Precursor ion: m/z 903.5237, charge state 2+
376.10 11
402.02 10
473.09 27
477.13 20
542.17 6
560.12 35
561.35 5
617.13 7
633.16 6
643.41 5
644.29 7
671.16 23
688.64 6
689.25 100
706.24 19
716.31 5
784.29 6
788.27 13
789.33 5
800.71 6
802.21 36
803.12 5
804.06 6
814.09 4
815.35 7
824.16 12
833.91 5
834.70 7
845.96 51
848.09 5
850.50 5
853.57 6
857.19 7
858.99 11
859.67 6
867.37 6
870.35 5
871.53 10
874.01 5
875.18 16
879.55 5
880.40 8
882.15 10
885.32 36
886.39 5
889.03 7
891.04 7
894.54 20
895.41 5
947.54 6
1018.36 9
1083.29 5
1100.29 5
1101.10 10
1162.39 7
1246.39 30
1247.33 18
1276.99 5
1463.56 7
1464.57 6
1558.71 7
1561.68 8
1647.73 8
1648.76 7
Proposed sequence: (+229.16)-LTFDQLALDSPK(+229.16) [0.99]
Matched intensity: 26%; Backbone bonds with an ion: 6 of 11; From protein: Large ribosomal subunit protein eL18 (RPL18, Q07020); Location: 121-132; Order not shown by the fragments: T2-D4, Q5-A7, L8-D9
Marked peaks: 560.12 [y3+], 1246.39 [b9+], 473.09 [y2+], 894.54 [p-H2O++], 706.24 [b4+], 1247.33 [b9+ isotope], 788.27 [y5+], 376.10 [y1+], 1018.36 [b7+], 1463.56 [y11+], 1464.57 [y11+ isotope], 542.17 [y3-H2O+], 789.33 [y5+ isotope]

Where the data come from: The sample was sourced from Homo sapiens. Recorded for this sample: strain: WM3918; material: melanoma cells; genotype: CRKL overexpression; extract: anti-V5 immunoprecipitation; multiplexed groups: V5-tagged CRKL bait (6 replicates) and untagged CRKL control (5 replicates). Digestion was done with trypsin. The mass spectrometer used was Orbitrap Fusion Lumos, with CID as the fragmentation method. Fragments were measured at unit resolution, so match them within 0.5 m/z.